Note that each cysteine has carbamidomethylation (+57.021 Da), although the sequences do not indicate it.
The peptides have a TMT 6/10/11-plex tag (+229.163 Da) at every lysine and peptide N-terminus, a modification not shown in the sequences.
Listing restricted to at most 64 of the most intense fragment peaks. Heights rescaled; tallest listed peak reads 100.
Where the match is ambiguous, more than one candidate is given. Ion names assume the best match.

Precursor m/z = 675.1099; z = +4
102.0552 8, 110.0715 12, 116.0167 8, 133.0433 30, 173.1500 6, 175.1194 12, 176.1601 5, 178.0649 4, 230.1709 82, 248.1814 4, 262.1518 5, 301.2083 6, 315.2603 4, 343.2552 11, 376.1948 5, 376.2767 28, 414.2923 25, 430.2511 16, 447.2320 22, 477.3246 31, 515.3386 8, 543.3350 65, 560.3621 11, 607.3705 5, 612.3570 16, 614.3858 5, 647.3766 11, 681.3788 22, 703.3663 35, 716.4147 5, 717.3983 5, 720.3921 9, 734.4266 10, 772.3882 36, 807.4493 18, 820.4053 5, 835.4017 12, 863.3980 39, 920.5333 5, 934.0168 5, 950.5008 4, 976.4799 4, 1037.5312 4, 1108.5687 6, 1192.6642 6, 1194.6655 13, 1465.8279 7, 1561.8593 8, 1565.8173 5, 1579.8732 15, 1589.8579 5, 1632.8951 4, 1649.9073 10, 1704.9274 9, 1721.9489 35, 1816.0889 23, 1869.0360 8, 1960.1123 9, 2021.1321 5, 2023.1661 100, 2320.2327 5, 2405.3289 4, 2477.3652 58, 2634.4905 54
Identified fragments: 376.2767 = y1 +K | 477.3246 = y2 +T | 734.4266 = y4 +QE | 950.5008 = y6 +SE | 1108.5687 = y8 +GT | 1465.8279 = y9 +K | 1579.8732 = y10 +N | 1721.9489 = y12 +AA | 343.2552 = b1 +L | 414.2923 = b2 +A | 543.3350 = b3 +E | 703.3663 = b4 +C | 863.3980 = b5 +C | 976.4799 = b6 +I | 1589.8579 = b10 | 716.4147 = y4-H2O | 717.3983 = y4-NH3 | 1561.8593 = y10-H2O | 1632.8951 = y11-H2O | 1704.9274 = y12-NH3 | 1037.5312 = b15-H2O++ | 315.2603 = a1 | 515.3386 = a3 | 835.4017 = a5 | 614.3858 = AANK internal | 102.0552 = imm. E | 133.0433 = imm. C(cam) | 230.1709 = intact tag
Proposed peptide: LAECCIAANKGTSEQETK
Confidence in the match: 0.99
Modifications: only the fixed ones
Elemental formula: C104[13C]12H196N27[15N]3O38S2
Bonds covered: 13 of 17
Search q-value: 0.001
Protein: CCR4-NOT transcription complex subunit 10 (CNOT10, Q9H9A5)
Measured neutral mass: 2696.410 Da
Order not shown by the fragments: G11-T12, S13-E14, Q15-E16

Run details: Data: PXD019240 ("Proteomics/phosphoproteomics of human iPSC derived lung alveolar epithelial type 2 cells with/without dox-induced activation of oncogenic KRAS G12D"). Sample from Homo sapiens. Experimental condition: strain: iPSC line with NKX2-1 GFP and SFTPC tdTomato reporters; material: iPSC-derived alveolar epithelial type 2 cells; genotype: doxycycline-inducible KRAS G12D in AAVS1; extract: whole proteome; tmt mix: doxycycline vs vehicle. Enzymatic digestion was performed using trypsin. Instrument: Q Exactive HF-X. Multiply charged fragments may be listed at their singly charged m/z, since the data were charge-deconvoluted.